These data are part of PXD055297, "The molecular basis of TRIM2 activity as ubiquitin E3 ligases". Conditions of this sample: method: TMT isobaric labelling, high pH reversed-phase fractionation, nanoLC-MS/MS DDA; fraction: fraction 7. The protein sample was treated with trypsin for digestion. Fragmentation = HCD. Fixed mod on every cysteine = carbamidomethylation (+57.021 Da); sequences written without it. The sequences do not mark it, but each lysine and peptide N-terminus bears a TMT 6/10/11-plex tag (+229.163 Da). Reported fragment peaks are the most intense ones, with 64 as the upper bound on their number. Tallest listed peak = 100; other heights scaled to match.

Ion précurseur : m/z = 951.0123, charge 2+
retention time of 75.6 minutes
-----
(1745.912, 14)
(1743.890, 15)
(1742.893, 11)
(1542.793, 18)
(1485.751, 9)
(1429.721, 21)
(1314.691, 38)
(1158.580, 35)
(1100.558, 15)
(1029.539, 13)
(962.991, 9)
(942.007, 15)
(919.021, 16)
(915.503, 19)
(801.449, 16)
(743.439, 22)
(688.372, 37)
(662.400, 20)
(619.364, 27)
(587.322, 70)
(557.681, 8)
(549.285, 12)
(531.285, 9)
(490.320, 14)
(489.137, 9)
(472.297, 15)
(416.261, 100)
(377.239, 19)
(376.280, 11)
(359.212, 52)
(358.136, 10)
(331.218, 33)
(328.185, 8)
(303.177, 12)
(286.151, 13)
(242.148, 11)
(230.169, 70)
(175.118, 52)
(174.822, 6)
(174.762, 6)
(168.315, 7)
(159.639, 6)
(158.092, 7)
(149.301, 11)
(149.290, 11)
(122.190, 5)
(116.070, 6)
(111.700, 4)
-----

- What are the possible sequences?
  ELDTLNNEIVDLQR (confidence 0.99)

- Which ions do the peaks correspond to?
  158.092 [y1-NH3], 175.118 [y1], 230.169 [cleaved tag], 242.148 [internal LQ], 286.151 [y2-NH3], 303.177 [y2], 328.185 [internal IVD], 331.218 [a1], 358.136 [internal NNE], 359.212 [b1], 416.261 [y3], 472.297 [b2], 531.285 [y4], 587.322 [b3], 688.372 [b4], 743.439 [y6], 801.449 [b5], 915.503 [b6], 942.007 [parent-H2O++], 1029.539 [b7], 1100.558 [y9], 1158.580 [b8], 1314.691 [y11], 1429.721 [y12], 1485.751 [b11], 1542.793 [y13]

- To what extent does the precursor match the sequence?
  m/z (calc) = 951.0125; error = -0.2 ppm.